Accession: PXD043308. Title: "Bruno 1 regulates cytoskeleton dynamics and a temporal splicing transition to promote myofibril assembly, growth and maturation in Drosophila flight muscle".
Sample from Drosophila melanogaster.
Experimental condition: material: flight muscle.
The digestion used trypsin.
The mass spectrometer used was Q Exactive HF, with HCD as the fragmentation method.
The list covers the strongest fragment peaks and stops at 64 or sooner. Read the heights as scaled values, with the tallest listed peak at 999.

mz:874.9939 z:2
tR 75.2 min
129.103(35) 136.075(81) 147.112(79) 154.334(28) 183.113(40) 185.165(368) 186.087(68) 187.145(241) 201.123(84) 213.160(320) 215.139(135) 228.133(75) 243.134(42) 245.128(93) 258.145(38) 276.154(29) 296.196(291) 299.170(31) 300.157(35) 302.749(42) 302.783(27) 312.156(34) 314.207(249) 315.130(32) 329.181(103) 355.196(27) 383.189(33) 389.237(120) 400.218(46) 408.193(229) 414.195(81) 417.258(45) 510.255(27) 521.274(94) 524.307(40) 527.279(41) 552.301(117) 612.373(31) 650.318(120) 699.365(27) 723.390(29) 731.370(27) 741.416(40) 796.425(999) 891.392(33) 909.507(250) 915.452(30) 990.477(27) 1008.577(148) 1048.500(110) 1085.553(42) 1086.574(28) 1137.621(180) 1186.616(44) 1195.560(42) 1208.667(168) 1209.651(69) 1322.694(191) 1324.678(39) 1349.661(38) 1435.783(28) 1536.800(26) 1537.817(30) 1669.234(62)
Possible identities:
1. LVTLNAEVIPFYLEK | high, 99%
Chemical formula: C84H133N17O23 | Calculated monoisotopic mass: 1747.9760 Da | Backbone bonds with an ion: 13 of 14 | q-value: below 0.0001 | Protein match: Glutathione S-transferase S1 (GstS1, P41043) | Location: 164-178 | Protein's organism: Drosophila melanogaster | Order not fixed by the main ion series: L1-V2
Annotated peaks:
m/z 796.425: y6
m/z 185.165: a2
m/z 213.160: b2
m/z 296.196: b3-18
m/z 909.507: y7
m/z 314.207: b3
m/z 187.145: int. TL-28
m/z 408.193: int. PFY
m/z 1322.694: y11
m/z 1137.621: y9
m/z 1208.667: y10
m/z 1008.577: y8
m/z 215.139: int. TL
m/z 389.237: y3
m/z 650.318: int. PFYLE
m/z 552.301: y4
m/z 329.181: int. TLN
m/z 521.274: int. IPFY
m/z 245.128: int. PF
m/z 201.123: int. VT
m/z 414.195: int. NAEV
m/z 136.075: imm Y
m/z 147.112: y1
m/z 228.133: int. LN
m/z 186.087: int. NA
m/z 400.218: int. TLNA
m/z 243.134: int. LE
m/z 524.307: b5-17
m/z 741.416: b7
m/z 183.113: int. VT-18
m/z 258.145: y2-18
m/z 129.103: y1-18
m/z 300.157: int. AEV
m/z 315.130: int. NAE
m/z 612.373: b6
m/z 299.170: int. LNA
m/z 276.154: y2
m/z 1435.783: y12
m/z 699.365: y5